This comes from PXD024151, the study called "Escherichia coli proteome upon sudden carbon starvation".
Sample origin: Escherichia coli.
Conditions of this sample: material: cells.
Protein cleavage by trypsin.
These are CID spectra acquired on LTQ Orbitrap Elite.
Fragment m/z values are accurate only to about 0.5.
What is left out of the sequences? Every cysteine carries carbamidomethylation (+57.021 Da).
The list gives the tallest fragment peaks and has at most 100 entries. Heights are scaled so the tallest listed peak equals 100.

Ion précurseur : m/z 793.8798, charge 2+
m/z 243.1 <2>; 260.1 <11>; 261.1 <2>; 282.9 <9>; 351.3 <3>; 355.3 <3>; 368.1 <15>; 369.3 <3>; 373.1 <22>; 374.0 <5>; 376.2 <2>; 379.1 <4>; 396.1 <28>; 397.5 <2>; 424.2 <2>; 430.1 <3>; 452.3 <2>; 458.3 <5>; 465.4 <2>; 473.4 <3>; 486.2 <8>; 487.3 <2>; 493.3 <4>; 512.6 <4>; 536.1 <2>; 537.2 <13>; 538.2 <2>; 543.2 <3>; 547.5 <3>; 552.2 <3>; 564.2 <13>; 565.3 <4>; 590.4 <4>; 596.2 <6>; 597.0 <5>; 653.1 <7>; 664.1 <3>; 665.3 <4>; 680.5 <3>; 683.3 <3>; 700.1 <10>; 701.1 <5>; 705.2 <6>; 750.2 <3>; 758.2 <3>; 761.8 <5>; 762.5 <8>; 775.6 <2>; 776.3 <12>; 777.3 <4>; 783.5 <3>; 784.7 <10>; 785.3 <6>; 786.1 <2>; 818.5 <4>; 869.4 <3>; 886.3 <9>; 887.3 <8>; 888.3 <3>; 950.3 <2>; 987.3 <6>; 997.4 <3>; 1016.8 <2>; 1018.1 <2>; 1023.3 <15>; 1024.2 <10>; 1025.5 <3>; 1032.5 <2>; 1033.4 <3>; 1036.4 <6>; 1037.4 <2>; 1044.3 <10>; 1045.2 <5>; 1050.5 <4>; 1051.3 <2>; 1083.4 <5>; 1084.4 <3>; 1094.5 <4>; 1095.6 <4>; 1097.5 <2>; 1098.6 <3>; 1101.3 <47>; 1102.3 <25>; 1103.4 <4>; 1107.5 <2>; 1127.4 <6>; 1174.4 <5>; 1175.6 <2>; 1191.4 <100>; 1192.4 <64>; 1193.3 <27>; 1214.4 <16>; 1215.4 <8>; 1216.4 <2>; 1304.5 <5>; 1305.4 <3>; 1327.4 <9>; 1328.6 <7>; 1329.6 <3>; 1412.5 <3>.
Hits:
1. MQLIGGTWYGGEM(+15.99)K | 90%
Modified residues: oxidation on M13; Formula: C70H107N17O21S2; Calculated monoisotopic mass: 1585.7269 Da; Precursor mass error: +11.4 ppm; Bond coverage: 9 of 13; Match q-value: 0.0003; Protein's organism: Escherichia coli; Residues the ladder does not order: M1-Q2, G11-K14
Explained peaks: 537.2 is y(5); 700.1 is y(6); 886.3 is y(7); 987.3 is y(8); 1044.3 is y(9); 1101.3 is y(10); 1214.4 is y(11); 1327.4 is y(12); 260.1 is b(2); 373.1 is b(3); 486.2 is b(4); 543.2 is b(5); 1050.5 is b(9); 1107.5 is b(10); 1083.4 is y(10)-H2O; 1033.4 is b(9)-NH3; 784.7 is precursor-H2O²⁺; 374.0 is b(3)+i; 487.3 is b(4)+i; 538.2 is y(5)+i; 1045.2 is y(9)+i; 1051.3 is b(9)+i; 1102.3 is y(10)+i; 1215.4 is y(11)+i; 1328.6 is y(12)+i